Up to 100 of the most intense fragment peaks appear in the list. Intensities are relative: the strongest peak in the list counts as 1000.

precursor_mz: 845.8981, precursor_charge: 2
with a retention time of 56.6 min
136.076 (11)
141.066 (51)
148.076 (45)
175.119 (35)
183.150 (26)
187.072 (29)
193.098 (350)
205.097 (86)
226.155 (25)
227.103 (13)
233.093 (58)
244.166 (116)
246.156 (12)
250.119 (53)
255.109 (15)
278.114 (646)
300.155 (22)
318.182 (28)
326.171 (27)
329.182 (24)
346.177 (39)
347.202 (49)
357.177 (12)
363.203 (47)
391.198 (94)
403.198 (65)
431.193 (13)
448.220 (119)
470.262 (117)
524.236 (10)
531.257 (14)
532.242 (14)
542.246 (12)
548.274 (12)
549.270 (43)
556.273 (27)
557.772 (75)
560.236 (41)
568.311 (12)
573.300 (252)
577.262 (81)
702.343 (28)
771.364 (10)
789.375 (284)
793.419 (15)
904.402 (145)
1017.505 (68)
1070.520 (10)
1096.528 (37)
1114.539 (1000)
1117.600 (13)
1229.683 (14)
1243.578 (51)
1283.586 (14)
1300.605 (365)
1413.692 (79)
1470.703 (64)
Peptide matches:
1. [+57.0215]-YGIGEPLDSEPETAR, probability 0.80
Peaks accounted for: 136.076 Y immonium, 175.119 y1, 187.072 int GE, 193.098 a1, 227.103 int EP, 246.156 y2, 250.119 a2, 278.114 b2, 300.155 int IGE, 326.171 int PLD, 347.202 y3, 357.177 int GIGE, 363.203 a3, 391.198 b3, 448.220 b4, 542.246 int PLDSE, 549.270 a5, 556.273 y5-NH3, 557.772 y10^2+, 573.300 y5, 577.262 b5, 702.343 y6, 771.364 y7-H2O, 789.375 y7, 904.402 y8, 1096.528 y10-H2O, 1114.539 y10, 1243.578 y11, 1283.586 y12-NH3, 1300.605 y12, 1413.692 y13, 1470.703 y14

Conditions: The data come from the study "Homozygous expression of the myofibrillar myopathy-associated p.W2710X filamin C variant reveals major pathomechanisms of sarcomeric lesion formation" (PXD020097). Organism of origin: Mus musculus. Sample conditions: material: soleus muscle fiber sarcoplasm, laser-microdissected; extract: tryptic digest. Cleaved with trypsin. The measurements were made on Q Exactive.